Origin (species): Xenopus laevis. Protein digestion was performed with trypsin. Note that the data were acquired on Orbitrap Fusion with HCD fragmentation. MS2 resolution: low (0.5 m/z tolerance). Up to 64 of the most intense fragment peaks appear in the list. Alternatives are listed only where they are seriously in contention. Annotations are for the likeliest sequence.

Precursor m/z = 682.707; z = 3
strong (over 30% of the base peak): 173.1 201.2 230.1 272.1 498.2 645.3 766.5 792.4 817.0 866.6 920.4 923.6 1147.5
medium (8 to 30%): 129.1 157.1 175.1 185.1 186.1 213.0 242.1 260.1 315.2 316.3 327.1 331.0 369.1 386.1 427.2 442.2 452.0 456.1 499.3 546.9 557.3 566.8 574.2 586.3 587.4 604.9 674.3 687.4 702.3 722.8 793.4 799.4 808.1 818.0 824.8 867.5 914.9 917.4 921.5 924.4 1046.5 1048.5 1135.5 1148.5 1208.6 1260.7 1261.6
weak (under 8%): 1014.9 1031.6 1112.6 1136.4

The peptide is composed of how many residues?
18 residues in total.

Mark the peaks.
175.1 y1, 674.3 y5, 1046.5 y8, 1147.5 y9, 574.2 y9(2+), 1260.7 y10, 722.8 y12(2+), 766.5 y13(2+), 817.0 y14(2+), 866.6 y15(2+), 923.6 y16(2+), 201.2 b2, 315.2 b3, 157.1 y1-18, 808.1 y14-18(2+), 498.2 b5-17, 1112.6 b11-17, 173.1 a2, 499.3 b5-17 M+1, 1148.5 y9 M+1, 1261.6 y10 M+1

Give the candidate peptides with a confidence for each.
SLNVTSALITEKDKELER (confidence 0.99)

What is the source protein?
CAP-Gly domain-containing linker protein 1 isoform X1 (clip1.L, A0A8J1L1X9), residues 2158 to 2175; it is shared, with other genes numbering 2.

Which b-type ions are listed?
b2 and b3.

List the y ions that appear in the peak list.
y1, y5, y8, y9, y10, y12, y13, y14, y15 and y16.